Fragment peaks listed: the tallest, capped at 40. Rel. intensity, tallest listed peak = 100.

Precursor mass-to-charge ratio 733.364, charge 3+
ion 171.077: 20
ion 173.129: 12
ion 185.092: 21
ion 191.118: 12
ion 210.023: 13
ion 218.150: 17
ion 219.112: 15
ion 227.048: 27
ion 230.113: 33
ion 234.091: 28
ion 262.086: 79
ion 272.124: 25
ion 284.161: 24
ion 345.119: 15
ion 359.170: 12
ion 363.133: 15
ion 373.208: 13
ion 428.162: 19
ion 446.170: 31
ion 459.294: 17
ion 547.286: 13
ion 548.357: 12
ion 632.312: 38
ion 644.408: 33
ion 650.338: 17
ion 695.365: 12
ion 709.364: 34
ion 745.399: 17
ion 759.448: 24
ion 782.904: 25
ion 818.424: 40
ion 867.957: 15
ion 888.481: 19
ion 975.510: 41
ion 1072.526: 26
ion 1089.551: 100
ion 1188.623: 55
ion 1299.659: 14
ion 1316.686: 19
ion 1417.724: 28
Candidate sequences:
* TC[Carbamidomethyl]TTVAFTQVNSEDK[Carbamidomethyl]GALAK: 70%
Interpreted peaks: 191.118 internal AF-CO, 218.150 y2+, 219.112 internal AF, 230.113 internal TQ, 234.091 a2+, 262.086 b2+, 345.119 b3-H2O+, 363.133 b3+, 373.208 internal TTVA, 446.170 b4-H2O+, 459.294 y5+, 644.408 y6+, 650.338 y12-NH3++, 709.364 y13++, 782.904 y14++, 818.424 y15++, 867.957 y16++, 888.481 y8+, 975.510 y9+, 1072.526 y10-NH3+, 1089.551 y10+, 1188.623 y11+, 1299.659 y12-NH3+, 1316.686 y12+, 1417.724 y13+

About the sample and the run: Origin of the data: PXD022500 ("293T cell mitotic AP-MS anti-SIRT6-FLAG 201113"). The sample was sourced from Homo sapiens. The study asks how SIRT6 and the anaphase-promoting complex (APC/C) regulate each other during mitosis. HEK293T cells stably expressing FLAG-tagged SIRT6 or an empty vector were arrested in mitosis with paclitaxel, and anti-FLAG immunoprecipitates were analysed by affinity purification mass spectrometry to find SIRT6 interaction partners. The sample: strain: HEK293T; material: cells; treatment: paclitaxel (mitotic arrest); time: mitosis; medium: DMEM with 10% fetal bovine serum; extract: anti-FLAG immunoprecipitation, in-gel digest. Protease: trypsin. Peptides were fragmented with HCD and the spectra were recorded on Q Exactive HF.